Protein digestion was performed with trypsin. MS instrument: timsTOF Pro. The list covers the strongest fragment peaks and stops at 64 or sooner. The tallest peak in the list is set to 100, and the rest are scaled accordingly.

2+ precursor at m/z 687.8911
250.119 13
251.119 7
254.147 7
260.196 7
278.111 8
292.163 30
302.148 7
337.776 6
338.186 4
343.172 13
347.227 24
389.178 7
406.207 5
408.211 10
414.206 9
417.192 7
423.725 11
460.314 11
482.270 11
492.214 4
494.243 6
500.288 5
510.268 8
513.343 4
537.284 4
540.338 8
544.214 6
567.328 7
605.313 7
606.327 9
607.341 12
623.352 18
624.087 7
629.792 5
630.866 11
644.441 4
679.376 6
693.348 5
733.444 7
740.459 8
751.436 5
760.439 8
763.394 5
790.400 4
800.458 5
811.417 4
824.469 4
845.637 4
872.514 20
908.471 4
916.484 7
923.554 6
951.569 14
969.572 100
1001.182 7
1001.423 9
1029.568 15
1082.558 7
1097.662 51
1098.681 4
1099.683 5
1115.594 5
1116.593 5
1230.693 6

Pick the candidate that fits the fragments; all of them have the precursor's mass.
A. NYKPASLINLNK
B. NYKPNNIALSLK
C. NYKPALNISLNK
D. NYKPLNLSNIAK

The answer is B, NYKPNNIALSLK. In terms of matched b and y ions, the counts are 6 for A, 9 for B, 6 for C and 6 for D.

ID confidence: confident, 99%
Identified fragments: {"260.196": "y2 +LK", "347.227": "y3 +S", "460.314": "y4 +L", "872.514": "y8", "969.572": "y9 +P", "1097.662": "y10 +K", "630.866": "y11++ +Y", "278.111": "b2 +NY", "406.207": "b3 +K", "513.343": "y5-H2O", "740.459": "y7-H2O", "389.178": "b3-NH3", "414.206": "b7-NH3++", "606.327": "b11-NH3++", "250.119": "a2", "679.376": "prec-NH3++", "292.163": "int(YK)", "510.268": "int(PNNIA)", "623.352": "int(PNNIAL)"}